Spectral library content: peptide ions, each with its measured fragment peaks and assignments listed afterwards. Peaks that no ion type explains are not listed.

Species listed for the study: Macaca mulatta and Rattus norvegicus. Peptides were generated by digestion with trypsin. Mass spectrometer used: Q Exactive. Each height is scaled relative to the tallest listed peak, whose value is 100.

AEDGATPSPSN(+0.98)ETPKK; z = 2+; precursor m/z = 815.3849
• 129.102=16 y1-H2O
• 130.086=3 y1-NH3
• 147.113=9 y1
• 173.093=11 a2
• 185.093=4 int. PS
• 201.086=14 b2
• 226.155=10 int. PK
• 230.113=3 int. GAT
• 244.092=11 int. DGA
• 345.140=10 a4
• 355.124=8 b4-H2O
• 372.261=11 y3
• 373.134=6 b4
• 416.180=9 a5
• 444.170=4 b5
• 517.222=4 a6
• 527.214=8 b6-H2O
• 543.281=4 y10 2+
• 545.220=10 b6
• 593.805=3 y11 2+
• 602.352=3 y5
• 657.833=3 y13 2+
• 806.381=4 precursor-H2O 2+
• 901.463=26 y8
• 988.508=9 y9
• 1067.545=9 y10-H2O
• 1085.548=100 y10
• 1186.603=18 y11
Assignment confidence: highly likely

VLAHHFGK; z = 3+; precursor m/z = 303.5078
• 72.081=100 imm(V)
• 84.081=25 imm(K-NH3)
• 86.097=67 imm(L/I)
• 110.071=25 imm(H)
• 120.081=21 imm(F)
• 129.102=23 y1-H2O
• 130.086=11 y1-NH3
• 147.112=11 y1
• 181.108=4 int. AH-CO
• 185.164=18 a2
• 204.134=8 y2
• 209.101=13 int. AH
• 257.139=5 int. HF-CO
• 275.124=9 int. HH
• 285.134=15 int. HF
• 313.163=16 y5 2+
• 322.186=4 int. LAH
• 346.161=6 int. AHH
• 348.681=11 y6 2+
• 351.201=10 y3
• 405.223=4 y7 2+
• 488.260=17 y4
• 625.319=5 y5
• 696.356=3 y6
Assignment confidence: almost certain

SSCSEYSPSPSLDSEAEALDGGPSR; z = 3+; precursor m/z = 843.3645
• 175.119=17 y1
• 185.092=13 int. SP
• 199.071=6 int. SE-H2O
• 201.087=16 int. EA
• 201.123=5 int. SL
• 217.081=12 int. SE
• 260.070=6 b3-H2O
• 272.123=5 int. SPS
• 347.101=5 b4-H2O
• 359.203=16 y3
• 380.145=10 int. SEY
• 413.203=24 int. PSLD
• 416.226=17 y4
• 473.246=100 y5
• 476.144=12 b5-H2O
• 494.154=5 b5
• 500.234=6 int. PSLDS
• 588.272=63 y6
• 597.288=13 int. PSPSLD
• 639.210=10 b6-H2O
• 657.216=6 b6
• 701.358=63 y7
• 726.235=5 b7-H2O
• 744.248=6 b7
• 772.393=55 y8
• 800.876=13 y16 2+
• 883.422=5 y9-H2O
• 884.407=6 y9-NH3
• 901.434=42 y9
• 972.472=44 y10
• 1083.499=5 y11-H2O
• 1101.505=13 y11
• 1188.556=10 y12
• 1189.555=10 y12 iso1
• 1303.574=6 y13
Assignment confidence: almost certain